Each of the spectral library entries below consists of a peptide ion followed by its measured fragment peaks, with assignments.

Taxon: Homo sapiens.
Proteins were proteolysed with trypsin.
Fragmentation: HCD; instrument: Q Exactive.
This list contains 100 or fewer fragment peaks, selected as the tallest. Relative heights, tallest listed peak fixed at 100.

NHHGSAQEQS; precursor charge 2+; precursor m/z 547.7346
101.0711, 100 <immonium Q>
101.0773, 7
102.0553, 43 <immonium E>
106.0499, 22 <y1>
110.0714, 70 <immonium H>
112.0875, 7
113.0709, 8
115.0863, 6
122.0714, 8
129.0661, 29
129.1022, 24
130.0496, 7
131.0820, 6 <SA-CO internal>
133.0861, 6
134.0447, 21
144.0772, 6
147.0768, 9
147.1129, 18
156.0771, 8
159.0767, 9 <SA internal>
167.0928, 68 <HG-CO internal>
175.1195, 31
187.0713, 33
195.0885, 5 <HG internal>
198.0886, 9
199.0717, 23
200.1022, 6 <AQ internal>
213.0985, 25
216.0975, 63 <y2-H2O>
217.0819, 73 <y2-NH3>
224.1154, 33 <a2>
225.0990, 9
229.1186, 8
234.1080, 27 <y2>
235.0832, 17 <b2-NH3>
240.0981, 52
241.0813, 18
245.0768, 28
252.1095, 48 <b2>
258.1096, 29 <b5-H2O++>
260.1966, 8
275.1249, 7 <HH internal>
282.1186, 20 <HGS internal>
286.1405, 8
288.0825, 16
293.0858, 7
293.6247, 6 <b6-H2O++>
307.1428, 7
310.1147, 35
311.1464, 7
327.1305, 19
328.1136, 30
346.1245, 19 <y3-NH3>
352.6635, 9
359.1684, 18
363.1495, 6 <y3>
364.1469, 7
366.6641, 31 <b7++>
371.1579, 20 <b3-H2O>
384.1624, 10
387.1829, 7
389.1674, 27 <b3>
431.1833, 28 <b8++>
473.1857, 7
481.2157, 9
487.2153, 6
515.2133, 6 <b5-H2O>
530.1928, 8
533.2244, 7 <b5>
539.7442, 7
586.2475, 20 <b6-H2O>
604.2571, 25 <b6>
610.2564, 17
621.2828, 7
732.3129, 44 <b7>
737.3503, 17
843.3567, 7 <y8>
861.3626, 43 <b8>
Est. probability: 0.99

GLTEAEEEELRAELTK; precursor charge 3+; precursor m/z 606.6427
101.0712, 6
102.0552, 25 <immonium E>
110.0715, 10
119.0819, 2
120.0810, 69
127.0871, 3
129.1024, 62 <y1-H2O>
130.0500, 3
130.0656, 3
130.0864, 16 <y1-NH3>
131.0819, 2
132.1020, 4
133.0859, 3
136.0759, 10
140.0706, 4
141.1024, 4
143.1181, 100 <a2>
147.1129, 25 <y1>
155.0815, 8
157.0972, 2
158.0925, 3
159.0767, 3
159.0916, 2
167.0805, 2
167.0928, 4
168.0656, 3
171.1131, 35 <b2>
173.0923, 17
173.1295, 5
175.1196, 10
177.1019, 6
183.1497, 7
185.0926, 6
186.1242, 2
187.1079, 5
187.1442, 3
193.0974, 3
197.1283, 3
199.0712, 3
199.1081, 3
199.1441, 3
199.1806, 3
200.1397, 4
201.0870, 14
201.1234, 6
202.0832, 2
203.1027, 19
204.1346, 4
212.1044, 2
213.0870, 8
215.1387, 3
217.0819, 2
227.1026, 3
228.1346, 4
228.1704, 9
230.1493, 5 <y2-H2O>
231.0967, 18
234.1241, 2
241.0827, 3
242.1863, 2
244.1658, 3 <a3>
245.0769, 3
245.1281, 1
248.1613, 11 <y2>
249.1230, 12
251.0679, 3
254.1500, 6 <b3-H2O>
258.1461, 2
259.0926, 4
260.1978, 5
262.0854, 1
272.1604, 7 <b3>
277.1180, 4
284.1253, 3 <TEA-H2O internal>
284.1577, 2
285.1561, 3
302.1351, 3 <TEA internal>
314.6924, 4
317.2180, 5
327.1679, 2
330.1297, 2 <EAE internal>
361.2445, 4 <y3>
383.1924, 3 <b4-H2O>
534.8304, 4
599.3502, 5
609.3270, 5 <y10++>
609.8186, 2
628.3777, 7
656.8663, 21
665.3314, 3 <y11-NH3++>
673.8441, 7 <y11++>
682.3556, 3
709.3627, 15 <y12++>
710.3573, 4
761.4056, 2
764.8804, 3 <y13-H2O++>
773.8826, 7 <y13++>
824.4062, 10 <y14++>
935.4811, 3
1057.4908, 2
Est. probability: 0.99